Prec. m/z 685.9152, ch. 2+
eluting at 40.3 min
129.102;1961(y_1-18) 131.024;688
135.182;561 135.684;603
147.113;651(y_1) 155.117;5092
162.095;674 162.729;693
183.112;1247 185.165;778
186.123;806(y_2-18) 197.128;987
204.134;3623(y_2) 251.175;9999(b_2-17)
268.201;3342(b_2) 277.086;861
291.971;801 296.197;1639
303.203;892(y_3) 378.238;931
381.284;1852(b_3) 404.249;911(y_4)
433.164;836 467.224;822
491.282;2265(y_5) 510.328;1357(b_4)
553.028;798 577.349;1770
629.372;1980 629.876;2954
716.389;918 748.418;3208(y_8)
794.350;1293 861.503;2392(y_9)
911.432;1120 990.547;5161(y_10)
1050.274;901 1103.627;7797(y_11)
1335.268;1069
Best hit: [Delta:H(2)C(2)]-IKIEITGVSTVGK (fair, 80%)

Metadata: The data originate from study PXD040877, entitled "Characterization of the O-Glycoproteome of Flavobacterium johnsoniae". The analysed material came from Flavobacterium johnsoniae UW101. Cleaved with trypsin. The measurements were made on Orbitrap Fusion Lumos.